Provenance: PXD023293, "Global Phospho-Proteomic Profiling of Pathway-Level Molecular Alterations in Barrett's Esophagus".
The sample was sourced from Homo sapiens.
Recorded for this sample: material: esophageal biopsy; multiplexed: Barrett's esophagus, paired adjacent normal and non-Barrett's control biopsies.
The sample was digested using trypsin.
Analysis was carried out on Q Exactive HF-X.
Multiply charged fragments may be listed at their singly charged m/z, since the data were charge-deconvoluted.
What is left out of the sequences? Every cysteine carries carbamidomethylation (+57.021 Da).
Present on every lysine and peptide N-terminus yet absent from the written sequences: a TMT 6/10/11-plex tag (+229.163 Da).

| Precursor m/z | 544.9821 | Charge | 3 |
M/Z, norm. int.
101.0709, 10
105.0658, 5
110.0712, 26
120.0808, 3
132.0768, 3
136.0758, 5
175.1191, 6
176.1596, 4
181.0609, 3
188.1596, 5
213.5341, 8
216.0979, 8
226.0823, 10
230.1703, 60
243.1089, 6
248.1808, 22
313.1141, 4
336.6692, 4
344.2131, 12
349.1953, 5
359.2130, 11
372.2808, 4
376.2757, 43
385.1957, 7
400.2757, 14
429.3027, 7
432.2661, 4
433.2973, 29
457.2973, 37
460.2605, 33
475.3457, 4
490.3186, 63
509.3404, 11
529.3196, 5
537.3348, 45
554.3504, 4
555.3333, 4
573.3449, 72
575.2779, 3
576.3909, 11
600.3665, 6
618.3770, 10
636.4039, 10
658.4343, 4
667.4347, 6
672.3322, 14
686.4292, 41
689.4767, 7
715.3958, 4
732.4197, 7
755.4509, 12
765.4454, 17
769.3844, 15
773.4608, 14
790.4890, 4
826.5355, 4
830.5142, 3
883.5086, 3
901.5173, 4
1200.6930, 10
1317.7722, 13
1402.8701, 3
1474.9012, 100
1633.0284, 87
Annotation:
- 101.07: imm. Q
- 230.17: intact tag
- 243.11: int(QGG)
- 359.21: b1
- 376.28: y1
- 432.27: a2
- 433.30: y2
- 460.26: b2
- 490.32: y3
- 555.33: b3-H2O
- 573.34: b3
- 600.37: y4-H2O
- 618.38: y4
- 658.43: a4
- 686.43: b4
- 715.40: y5-NH3
- 732.42: y5
- 755.45: b5-H2O
- 773.46: b5
- 883.51: b6-H2O
- 901.52: b6
Match: ETLLSQNQGGK
ID confidence: very high
Theoretical neutral mass: 1631.9248 Da
Error: -0.2 ppm
Matched intensity: 43%
From protein: Glutathione S-transferase P (GSTP1, P09211)
Residues: 131-141
Observed mass: 1631.924 Da
Cleavage: one end was not made by the enzyme
Order taken from the database: none